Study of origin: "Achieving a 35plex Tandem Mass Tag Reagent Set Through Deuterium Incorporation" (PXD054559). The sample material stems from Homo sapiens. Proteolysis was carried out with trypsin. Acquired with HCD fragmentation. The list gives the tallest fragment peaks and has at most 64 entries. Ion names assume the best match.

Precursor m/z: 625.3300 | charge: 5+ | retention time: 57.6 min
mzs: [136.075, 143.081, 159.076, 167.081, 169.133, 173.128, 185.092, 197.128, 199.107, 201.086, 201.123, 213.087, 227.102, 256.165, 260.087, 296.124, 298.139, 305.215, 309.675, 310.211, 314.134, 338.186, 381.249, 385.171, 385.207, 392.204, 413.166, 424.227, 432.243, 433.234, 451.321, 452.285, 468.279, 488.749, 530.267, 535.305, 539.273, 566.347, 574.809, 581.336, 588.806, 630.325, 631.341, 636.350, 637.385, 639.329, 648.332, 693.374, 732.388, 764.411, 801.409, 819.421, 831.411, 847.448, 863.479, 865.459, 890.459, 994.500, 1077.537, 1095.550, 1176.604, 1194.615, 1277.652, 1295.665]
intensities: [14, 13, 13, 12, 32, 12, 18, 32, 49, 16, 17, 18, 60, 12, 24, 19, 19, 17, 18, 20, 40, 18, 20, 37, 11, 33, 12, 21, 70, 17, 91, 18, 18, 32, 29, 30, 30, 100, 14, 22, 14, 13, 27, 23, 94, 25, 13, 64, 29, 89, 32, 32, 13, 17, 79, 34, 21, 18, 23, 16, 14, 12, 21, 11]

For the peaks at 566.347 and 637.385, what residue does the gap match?
Spacing 71.038 -> alanine (A), residue mass 71.037.

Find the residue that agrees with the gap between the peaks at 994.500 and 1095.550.
Gap 101.050: threonine (T), residue mass 101.048.

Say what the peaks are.
ion	m/z
y1 +K(tmtpro)	451.321
y2 +D	566.347
y3 +A	637.385
y5 +PE	863.479
y5++	432.243
b2 +(tmtpro)-TE	535.305
b3 +T	636.350
b4 +G	693.374
b5 +A	764.411
b6 +T	865.459
b7 +E	994.500
b8 +T	1095.550
b9 +V	1194.615
b10 +T	1295.665
b6-H2O	847.448
b8-H2O	1077.537
b9-H2O	1176.604
b10-H2O	1277.652
internal AA	143.081
internal TG	159.076
internal PS-H2O	167.081
internal PV-CO	169.133
internal TV-CO	173.128
internal PS	185.092
internal PV	197.128
internal TP	199.107
internal EA	201.086
internal TV	201.123
internal EP	227.102
internal LAA	256.165
internal PSE-H2O	296.124
internal EAP	298.139
internal PVL	310.211
internal PSE	314.134
internal APVL	381.249
internal PSEA	385.171
internal VTPS	385.207
internal PEAD	413.166
internal PVLAA	452.285
cleaved tag	305.215

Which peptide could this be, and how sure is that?
  (tmtpro)-TETGATETVTPSEAPVLAAEPEADK(tmtpro)	high

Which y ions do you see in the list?
y1, y2, y3 and y5.